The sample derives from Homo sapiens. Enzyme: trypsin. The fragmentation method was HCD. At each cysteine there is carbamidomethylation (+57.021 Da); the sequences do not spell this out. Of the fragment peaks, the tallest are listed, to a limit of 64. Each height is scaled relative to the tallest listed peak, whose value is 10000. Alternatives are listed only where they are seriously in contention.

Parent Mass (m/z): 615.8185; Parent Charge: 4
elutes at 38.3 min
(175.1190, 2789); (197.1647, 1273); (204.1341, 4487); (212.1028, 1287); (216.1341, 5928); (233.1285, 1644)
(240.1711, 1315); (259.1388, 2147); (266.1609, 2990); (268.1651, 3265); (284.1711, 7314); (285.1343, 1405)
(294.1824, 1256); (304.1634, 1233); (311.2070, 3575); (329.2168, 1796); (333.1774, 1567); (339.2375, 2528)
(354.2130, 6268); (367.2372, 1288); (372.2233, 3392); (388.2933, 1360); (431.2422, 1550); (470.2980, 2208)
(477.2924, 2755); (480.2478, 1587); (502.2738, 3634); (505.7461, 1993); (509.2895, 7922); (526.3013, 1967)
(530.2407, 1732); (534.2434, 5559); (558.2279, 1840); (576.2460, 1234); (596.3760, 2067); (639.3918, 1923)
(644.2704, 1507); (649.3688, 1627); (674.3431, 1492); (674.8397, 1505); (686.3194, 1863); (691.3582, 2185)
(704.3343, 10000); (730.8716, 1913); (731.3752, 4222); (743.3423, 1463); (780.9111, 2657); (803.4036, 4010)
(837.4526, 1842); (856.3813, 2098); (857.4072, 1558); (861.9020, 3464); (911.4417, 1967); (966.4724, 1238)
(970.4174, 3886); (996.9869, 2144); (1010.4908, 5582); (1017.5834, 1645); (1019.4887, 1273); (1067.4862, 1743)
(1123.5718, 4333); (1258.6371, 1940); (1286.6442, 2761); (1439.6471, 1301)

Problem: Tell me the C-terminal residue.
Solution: Residue: lysine (K).

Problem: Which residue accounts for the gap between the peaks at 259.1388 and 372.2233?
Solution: Gap 113.0845: leucine or isoleucine (L/I), residue mass 113.0841.

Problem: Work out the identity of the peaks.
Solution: 284.17 -> y2+ | 431.24 -> y3+ | 502.27 -> y4+ | 704.33 -> y6+ | 803.40 -> y7+ | 966.47 -> y8+ | 861.90 -> y15++ | 911.44 -> y16++ | 259.14 -> b2+ | 372.22 -> b3+ | 526.30 -> b5+ | 639.39 -> b6+ | 691.36 -> b13++ | 266.16 -> y2-H2O+ | 686.32 -> y6-H2O+ | 354.21 -> b3-H2O+ | 268.17 -> int. LPG | 339.24 -> int. KLP

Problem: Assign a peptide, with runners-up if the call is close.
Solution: (+43.01)-SKLPGIVAEGRDDLYVSDAFHK (99%)

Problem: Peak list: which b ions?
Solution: b2, b3, b5, b6 and b13.

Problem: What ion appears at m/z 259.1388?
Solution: The peak at m/z 259.1388 is b2+: the first 2 residues (SK), charge 1+.